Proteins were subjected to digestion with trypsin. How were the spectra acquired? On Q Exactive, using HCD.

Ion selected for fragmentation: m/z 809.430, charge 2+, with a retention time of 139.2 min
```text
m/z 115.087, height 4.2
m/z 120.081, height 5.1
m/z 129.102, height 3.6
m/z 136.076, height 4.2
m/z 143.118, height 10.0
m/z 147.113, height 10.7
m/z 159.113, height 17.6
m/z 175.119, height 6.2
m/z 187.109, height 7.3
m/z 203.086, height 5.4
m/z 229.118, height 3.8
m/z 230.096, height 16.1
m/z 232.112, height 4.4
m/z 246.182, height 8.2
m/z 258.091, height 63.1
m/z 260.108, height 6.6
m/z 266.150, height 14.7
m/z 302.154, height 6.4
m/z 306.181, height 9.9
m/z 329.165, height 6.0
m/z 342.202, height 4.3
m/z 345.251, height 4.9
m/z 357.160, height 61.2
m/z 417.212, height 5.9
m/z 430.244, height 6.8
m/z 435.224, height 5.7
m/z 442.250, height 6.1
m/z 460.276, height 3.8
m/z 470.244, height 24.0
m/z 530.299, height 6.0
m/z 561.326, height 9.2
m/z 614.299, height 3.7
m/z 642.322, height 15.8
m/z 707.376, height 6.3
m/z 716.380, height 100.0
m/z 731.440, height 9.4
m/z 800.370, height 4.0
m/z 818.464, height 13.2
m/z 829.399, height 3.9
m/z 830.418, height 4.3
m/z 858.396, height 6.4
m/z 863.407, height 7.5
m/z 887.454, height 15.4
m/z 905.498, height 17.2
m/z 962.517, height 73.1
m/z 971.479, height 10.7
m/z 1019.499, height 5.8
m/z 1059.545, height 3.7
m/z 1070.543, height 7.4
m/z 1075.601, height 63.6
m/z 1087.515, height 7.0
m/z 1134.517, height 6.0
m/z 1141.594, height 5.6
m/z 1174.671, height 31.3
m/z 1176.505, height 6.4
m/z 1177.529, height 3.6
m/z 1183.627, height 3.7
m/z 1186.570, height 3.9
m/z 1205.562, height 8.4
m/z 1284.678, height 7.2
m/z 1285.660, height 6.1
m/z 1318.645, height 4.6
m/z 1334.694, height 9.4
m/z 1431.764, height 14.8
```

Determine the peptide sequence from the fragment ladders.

The neutral mass is 1616.845 Da for the 2+ precursor at m/z 809.430.

y ladder (C-terminus first), start = water + proton (19.018):
y1 147.113: +128.095 = K
y2 246.182: +99.069 = V
y3 345.251: +99.069 = V
y4 460.276: +115.025 = D
y5 561.326: +101.050 = T
y? 818.464: +257.138 = a gap that may be E + K, or R + T (this step gives no order)
y? 905.498: +87.034 = S
y? 962.517: +57.019 = G
y? 1075.601: +113.084 = L/I
y? 1174.671: +99.070 = V
y? 1334.694: +160.023 = C(+57.02)
y? 1431.764: +97.070 = P
End of the y ladder to MH+: 186.09 = a gap that may be W, or S + V (this step gives no order)

Sequence with mass gaps: (186.09 Da)PC(+57.02)VLGS(257.138 Da)TDVVK. Each L may be isoleucine.

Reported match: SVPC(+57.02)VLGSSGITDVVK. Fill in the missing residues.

- SV: calculated 186.100, observed 186.09
- SGI: calculated 257.138, observed 257.138
The peptide's calculated mass is 1616.844 Da.

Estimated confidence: almost certain
Interpreted peaks: y1-18 (129.102) | y1 (147.113) | a2 (159.113) | b2 (187.109) | PC(+57.02)-28 internal (230.096) | C(+57.02)V-28 internal (232.112) | y2 (246.182) | PC(+57.02) internal (258.091) | C(+57.02)V internal (260.108) | b3-18 (266.150) | y3 (345.251) | VPC(+57.02) internal (357.160) | y4 (460.276) | PC(+57.02)VL internal (470.244) | y5 (561.326) | PC(+57.02)VLGS internal (614.299) | y14-18(2+) (707.376) | y14(2+) (716.380) | y8 (818.464) | y9 (905.498) | y10 (962.517) | y11 (1075.601) | y12 (1174.671) | y13 (1334.694) | y14 (1431.764)